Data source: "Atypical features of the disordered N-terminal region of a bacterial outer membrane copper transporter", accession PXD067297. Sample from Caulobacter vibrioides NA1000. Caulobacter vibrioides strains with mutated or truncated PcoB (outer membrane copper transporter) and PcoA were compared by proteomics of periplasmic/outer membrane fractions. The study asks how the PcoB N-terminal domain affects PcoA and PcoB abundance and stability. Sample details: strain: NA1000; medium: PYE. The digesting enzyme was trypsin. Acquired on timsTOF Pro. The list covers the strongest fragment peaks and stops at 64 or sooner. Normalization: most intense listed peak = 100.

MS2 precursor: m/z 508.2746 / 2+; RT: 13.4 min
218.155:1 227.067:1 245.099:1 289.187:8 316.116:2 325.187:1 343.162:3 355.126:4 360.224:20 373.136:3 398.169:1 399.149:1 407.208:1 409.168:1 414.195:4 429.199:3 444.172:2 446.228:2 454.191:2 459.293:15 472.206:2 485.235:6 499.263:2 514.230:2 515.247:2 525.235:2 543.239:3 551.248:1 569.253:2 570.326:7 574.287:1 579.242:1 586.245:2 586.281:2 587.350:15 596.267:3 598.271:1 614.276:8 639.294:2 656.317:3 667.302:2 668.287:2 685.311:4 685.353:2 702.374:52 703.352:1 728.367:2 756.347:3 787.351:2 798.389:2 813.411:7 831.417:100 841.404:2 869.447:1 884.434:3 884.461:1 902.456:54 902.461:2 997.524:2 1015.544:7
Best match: LAEDQVAAAK
Estimated confidence: 0.99
Calculated mass: 1014.5346 Da
Precursor mass error: +0.1 ppm
Intensity explained: 82%
Protein's organism: Caulobacter vibrioides
Residues the ladder does not order: none
Explained peaks:
ion	m/z
y(3)	289.187
int. AED	316.116
int. DQV	343.162
int. EDQ-H2O	355.126
y(4)	360.224
int. EDQ	373.136
y(8)-H2O++	407.208
int. DQVA	414.195
b(4)	429.199
int. AEDQ	444.172
y(5)	459.293
int. EDQV	472.206
parent-H2O++	499.263
y(6)-NH3	570.326
y(6)	587.350
b(6)-NH3	639.294
b(6)	656.317
y(7)-NH3	685.353
y(7)	702.374
b(8)	798.389
y(8)-H2O	813.411
y(8)	831.417
b(9)	869.447
y(9)-H2O	884.434
y(9)	902.456
parent	1015.544